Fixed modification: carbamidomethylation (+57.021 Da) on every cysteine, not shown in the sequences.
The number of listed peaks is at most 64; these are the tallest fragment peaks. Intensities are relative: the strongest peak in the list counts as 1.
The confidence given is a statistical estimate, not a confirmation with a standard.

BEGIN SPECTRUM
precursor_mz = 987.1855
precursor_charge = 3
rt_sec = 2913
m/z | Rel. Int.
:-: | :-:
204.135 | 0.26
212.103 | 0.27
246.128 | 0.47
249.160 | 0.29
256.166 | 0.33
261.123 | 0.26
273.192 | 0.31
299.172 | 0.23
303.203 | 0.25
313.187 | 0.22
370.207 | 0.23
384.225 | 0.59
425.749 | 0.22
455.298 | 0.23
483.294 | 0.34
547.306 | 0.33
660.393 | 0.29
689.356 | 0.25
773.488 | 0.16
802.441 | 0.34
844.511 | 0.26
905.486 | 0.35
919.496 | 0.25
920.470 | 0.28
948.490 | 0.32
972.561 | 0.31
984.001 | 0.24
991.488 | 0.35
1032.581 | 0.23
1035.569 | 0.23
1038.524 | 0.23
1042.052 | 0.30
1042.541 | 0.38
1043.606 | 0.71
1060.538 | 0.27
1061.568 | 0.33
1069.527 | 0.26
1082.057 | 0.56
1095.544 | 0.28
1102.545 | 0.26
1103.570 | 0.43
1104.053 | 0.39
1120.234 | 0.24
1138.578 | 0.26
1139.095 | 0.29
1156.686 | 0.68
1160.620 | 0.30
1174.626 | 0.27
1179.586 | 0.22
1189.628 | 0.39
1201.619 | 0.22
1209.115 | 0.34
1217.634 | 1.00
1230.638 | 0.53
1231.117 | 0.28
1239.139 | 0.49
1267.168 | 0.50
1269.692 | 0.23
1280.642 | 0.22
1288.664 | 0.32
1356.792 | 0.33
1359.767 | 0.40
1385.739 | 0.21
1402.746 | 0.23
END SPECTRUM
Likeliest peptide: no confident match
Observed mass: 2958.535 Da

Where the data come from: Protein digestion was performed with trypsin. Mass spectrometer Q Exactive, fragmentation HCD.